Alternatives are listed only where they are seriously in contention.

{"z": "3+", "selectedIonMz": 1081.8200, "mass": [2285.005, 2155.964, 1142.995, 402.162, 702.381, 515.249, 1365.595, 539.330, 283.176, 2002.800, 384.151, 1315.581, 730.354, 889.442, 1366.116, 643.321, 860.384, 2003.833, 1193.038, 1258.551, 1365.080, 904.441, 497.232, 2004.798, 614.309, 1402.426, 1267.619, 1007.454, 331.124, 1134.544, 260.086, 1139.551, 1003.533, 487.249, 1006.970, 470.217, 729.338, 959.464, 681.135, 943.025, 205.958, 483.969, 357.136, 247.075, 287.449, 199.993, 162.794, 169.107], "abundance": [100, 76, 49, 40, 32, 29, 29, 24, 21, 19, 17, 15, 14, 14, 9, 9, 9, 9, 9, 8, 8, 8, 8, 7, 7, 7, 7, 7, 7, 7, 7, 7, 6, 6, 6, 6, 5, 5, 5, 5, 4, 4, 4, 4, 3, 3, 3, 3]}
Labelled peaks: int(DM) = 247.075, b3 = 260.086, int(PGK) = 283.176, b4 = 331.124, b5-H2O = 384.151, b5 = 402.162, a6 = 487.249, b6-H2O = 497.232, b6 = 515.249, y5 = 539.330, b7 = 614.309, y6 = 702.381, b8 = 729.338, b9 = 860.384, y8 = 904.441, b10 = 959.464, y18(2+) = 1142.995, y11 = 1267.619, y21(2+) = 1315.581, y15 = 2002.800, y18 = 2285.005
Candidate: SGDAAIVDMVPGKPMC(gsh)VESFSDYPPLGR - 0.30; or other - 0.70
Measured neutral mass: 3242.438 Da

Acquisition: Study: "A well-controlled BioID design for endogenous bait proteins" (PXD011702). The sample was prepared from Homo sapiens. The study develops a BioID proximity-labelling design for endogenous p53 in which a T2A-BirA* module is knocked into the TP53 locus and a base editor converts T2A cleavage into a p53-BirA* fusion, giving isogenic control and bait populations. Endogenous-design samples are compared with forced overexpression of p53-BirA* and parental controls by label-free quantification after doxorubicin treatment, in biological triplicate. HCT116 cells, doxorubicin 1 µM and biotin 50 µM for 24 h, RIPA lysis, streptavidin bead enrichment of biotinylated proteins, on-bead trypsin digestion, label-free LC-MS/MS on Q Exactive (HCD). The sample: strain: HCT116; material: cells; treatment: doxorubicin and biotin; dose: doxorubicin 1 µM; biotin 50 µM; time: 24 h; medium: McCoy's 5A with dialyzed FBS; extract: streptavidin enrichment of biotinylated proteins. Digestion: trypsin. For these measurements the instrument was Q Exactive. Processing: isotope clusters collapsed and converted to charge 1; other peaks left as measured.